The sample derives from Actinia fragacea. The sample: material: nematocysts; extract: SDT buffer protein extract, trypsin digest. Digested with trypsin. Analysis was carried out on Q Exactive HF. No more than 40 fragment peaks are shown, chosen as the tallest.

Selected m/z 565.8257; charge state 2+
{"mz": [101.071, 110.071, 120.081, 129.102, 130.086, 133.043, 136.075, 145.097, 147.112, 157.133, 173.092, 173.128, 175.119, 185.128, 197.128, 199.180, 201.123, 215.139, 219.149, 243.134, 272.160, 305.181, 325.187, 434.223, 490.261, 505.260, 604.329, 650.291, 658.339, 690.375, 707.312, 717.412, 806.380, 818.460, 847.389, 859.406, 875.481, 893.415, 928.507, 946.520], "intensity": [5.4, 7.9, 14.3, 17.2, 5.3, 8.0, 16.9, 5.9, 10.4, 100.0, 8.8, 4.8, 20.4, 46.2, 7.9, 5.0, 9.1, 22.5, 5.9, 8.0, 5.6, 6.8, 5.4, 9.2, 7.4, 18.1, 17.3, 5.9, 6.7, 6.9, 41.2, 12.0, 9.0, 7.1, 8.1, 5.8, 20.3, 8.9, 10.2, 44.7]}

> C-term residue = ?
Lysine, i.e. K.

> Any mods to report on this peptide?
No, there is none to report.

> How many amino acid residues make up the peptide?
It has 12 residues.

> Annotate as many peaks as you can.
147.112: y1 +K
305.181: y3 +AS
434.223: y4 +E
505.260: y5 +A
604.329: y6 +V
717.412: y7 +L
818.460: y8 +T
875.481: y9 +G
946.520: y10 +A
185.128: b2 +AI
129.102: y1-H2O
130.086: y1-NH3
928.507: y10-H2O
157.133: a2
197.128: int TL-H2O
215.139: int TL
272.160: int GTL

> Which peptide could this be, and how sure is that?
- AIAGTLVAEASK, very high

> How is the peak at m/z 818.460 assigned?
The identity of the m/z 818.460 peak is y8: the last 8 residues (TLVAEASK), charge 1+.

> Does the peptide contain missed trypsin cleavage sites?
Count: 0.